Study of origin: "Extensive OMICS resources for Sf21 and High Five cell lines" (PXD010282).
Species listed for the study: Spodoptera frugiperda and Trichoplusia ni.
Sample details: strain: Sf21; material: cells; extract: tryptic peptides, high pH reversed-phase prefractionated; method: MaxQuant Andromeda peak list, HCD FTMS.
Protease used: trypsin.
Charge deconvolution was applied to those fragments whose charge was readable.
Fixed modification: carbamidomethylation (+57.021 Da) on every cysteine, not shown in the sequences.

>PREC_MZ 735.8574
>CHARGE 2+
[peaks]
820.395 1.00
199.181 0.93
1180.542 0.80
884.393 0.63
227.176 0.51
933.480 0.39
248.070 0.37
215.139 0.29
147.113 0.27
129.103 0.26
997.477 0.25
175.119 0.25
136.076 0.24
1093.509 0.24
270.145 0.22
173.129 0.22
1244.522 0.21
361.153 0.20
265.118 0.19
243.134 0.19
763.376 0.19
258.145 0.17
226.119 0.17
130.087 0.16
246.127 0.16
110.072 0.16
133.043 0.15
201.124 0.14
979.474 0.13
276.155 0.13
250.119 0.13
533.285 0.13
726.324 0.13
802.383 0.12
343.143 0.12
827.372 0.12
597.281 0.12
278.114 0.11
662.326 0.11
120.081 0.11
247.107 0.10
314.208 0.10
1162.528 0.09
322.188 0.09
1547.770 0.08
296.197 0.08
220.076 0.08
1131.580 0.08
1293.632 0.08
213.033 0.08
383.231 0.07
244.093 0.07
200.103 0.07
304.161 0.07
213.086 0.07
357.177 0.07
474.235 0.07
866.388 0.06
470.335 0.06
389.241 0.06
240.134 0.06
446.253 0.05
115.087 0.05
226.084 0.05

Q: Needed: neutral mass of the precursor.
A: M = (m/z − 1.00728) × 2 = 1469.700 Da.

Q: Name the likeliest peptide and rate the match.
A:
- ILSCLGTEQM(+15.99)FR - 0.99

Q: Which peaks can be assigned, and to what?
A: imm(F) at 120.081, imm(C(cam)) at 133.043, y1 at 175.119, a2 at 199.181, b2 at 227.176, b3-H2O at 296.197, b3 at 314.208, y2 at 322.188, internal-LSC-H2O at 343.143, internal-LSC at 361.153, b4 at 474.235, y4-CH4SO at 533.285, y4 at 597.281, y5-CH4SO at 662.326, y5 at 726.324, y6-CH4SO at 763.376, y7-CH4SO at 820.395, y6 at 827.372, y7-H2O at 866.388, y7 at 884.393, y8-CH4SO at 933.480, y8-H2O at 979.474, y8 at 997.477, y9-CH4SO at 1093.509, y10-CH4SO at 1180.542, y11-CH4SO at 1293.632

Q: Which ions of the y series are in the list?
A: y1, y2, y4, y5, y6, y7 and y8.

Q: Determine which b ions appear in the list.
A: b2, b3 and b4.